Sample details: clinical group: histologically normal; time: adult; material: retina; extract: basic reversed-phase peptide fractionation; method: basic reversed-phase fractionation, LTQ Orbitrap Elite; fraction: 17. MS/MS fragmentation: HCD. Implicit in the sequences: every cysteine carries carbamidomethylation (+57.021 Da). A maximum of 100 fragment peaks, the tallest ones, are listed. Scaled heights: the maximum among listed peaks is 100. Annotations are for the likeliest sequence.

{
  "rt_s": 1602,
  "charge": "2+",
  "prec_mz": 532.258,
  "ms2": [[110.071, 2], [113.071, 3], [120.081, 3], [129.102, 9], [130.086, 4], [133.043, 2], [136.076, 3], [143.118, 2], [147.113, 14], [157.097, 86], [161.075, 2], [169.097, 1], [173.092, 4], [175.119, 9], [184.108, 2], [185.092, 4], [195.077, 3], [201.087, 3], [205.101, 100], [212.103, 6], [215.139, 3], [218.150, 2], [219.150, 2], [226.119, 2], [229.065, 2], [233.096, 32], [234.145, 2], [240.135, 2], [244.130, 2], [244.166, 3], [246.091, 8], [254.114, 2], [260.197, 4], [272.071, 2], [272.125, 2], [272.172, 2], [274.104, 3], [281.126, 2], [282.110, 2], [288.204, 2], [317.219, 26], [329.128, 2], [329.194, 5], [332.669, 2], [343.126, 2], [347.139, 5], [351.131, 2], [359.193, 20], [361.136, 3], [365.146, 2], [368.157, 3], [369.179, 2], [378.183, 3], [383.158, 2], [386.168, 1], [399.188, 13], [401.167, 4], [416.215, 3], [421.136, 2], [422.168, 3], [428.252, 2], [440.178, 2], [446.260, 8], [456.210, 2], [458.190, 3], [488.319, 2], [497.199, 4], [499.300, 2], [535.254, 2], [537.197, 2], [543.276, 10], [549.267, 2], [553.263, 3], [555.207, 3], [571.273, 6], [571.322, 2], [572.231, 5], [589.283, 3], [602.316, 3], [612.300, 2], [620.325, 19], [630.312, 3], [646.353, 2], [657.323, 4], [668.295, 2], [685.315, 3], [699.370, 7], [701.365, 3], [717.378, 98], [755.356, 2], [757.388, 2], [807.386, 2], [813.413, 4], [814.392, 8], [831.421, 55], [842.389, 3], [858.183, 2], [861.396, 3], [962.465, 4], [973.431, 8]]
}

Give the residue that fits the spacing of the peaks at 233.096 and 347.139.
That is a gap of 114.043, so it matches asparagine (N) (residue mass 114.043).

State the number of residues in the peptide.
Peptide length = 10 residues.

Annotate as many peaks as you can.
147.113 [y1 +K]; 260.197 [y2 +L]; 317.219 [y3 +G]; 446.260 [y4 +E]; 620.325 [y6 +SS]; 717.378 [y7 +P]; 359.193 [y7 2+]; 831.421 [y8 +N]; 416.215 [y8 2+]; 962.465 [y9 +M]; 233.096 [b2 +TM]; 347.139 [b3 +N]; 129.102 [y1-H2O]; 130.086 [y1-NH3]; 428.252 [y4-H2O]; 602.316 [y6-H2O]; 699.370 [y7-H2O]; 813.413 [y8-H2O]; 814.392 [y8-NH3]; 329.128 [b3-H2O]; 205.101 [a2]; 157.097 [internal PS-CO]; 184.108 [internal NP-CO]; 185.092 [internal PS]; 212.103 [internal NP]; 246.091 [internal MN]; 254.114 [internal PSS-H2O]; 272.125 [internal PSS]; 274.104 [internal SEG]; 361.136 [internal SSEG]; 386.168 [internal NPSS]; 401.167 [internal PSSE]; 458.190 [internal PSSEG]; 571.273 [internal PSSEGL]

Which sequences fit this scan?
TMNPSSEGLK
Assignment confidence: secure

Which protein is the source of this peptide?
Cytoplasmic dynein 1 heavy chain 1 (DYNC1H1, Q14204), residues 3067 to 3076.

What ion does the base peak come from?
For m/z 205.101, the assignment is a2: the first 2 residues (TM), charge 1+, minus CO.

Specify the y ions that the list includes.
y1, y2, y3, y4, y6, y7, y8 and y9.

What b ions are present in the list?
b2 and b3.